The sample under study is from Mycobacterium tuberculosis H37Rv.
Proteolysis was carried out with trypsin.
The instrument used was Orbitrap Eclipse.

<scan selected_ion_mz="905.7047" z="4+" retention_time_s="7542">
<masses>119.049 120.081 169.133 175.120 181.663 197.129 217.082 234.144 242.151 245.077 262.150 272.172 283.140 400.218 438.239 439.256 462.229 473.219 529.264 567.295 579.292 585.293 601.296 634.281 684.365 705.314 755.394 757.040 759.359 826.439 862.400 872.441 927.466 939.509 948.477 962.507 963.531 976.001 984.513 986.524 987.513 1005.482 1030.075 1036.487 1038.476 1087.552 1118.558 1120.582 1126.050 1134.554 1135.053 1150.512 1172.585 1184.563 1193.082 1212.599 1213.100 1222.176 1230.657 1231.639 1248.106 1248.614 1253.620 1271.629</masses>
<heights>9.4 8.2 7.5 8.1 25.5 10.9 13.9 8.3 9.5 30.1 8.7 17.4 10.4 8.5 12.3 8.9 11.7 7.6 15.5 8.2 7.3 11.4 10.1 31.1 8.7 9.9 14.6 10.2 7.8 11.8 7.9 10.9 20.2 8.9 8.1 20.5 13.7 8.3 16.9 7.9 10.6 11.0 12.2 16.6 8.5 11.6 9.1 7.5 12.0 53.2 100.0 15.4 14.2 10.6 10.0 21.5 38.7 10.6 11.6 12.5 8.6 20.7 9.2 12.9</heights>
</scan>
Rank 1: DEVGAIVAALDAAGVPVIEVTHGDGLGGSSFNYGFSK
P(correct): 90%
Chemical formula: C161H247N41O54
Share of listed intensity explained: 49%
Species: Mycobacterium tuberculosis
Observed mass: 3618.790 Da
Annotation: y2 234.144 | y4 438.239 | y5 601.296 | y7 862.400 | y9 1036.487 | y11 1150.512 | y22++ 1134.554 | y24++ 1212.599 | y25++ 1248.106 | b2 245.077 | b6 585.293 | b7 684.365 | b8 755.394 | b9 826.439 | b10 939.509 | b14 1253.620 | y22-NH3++ 1126.050 | a2 217.082 | GAI internal 242.151 | PVIE internal 439.256 | imm F 120.081 | y22++ 13C 1135.053 | y24++ 13C 1213.100 | y25++ 13C 1248.614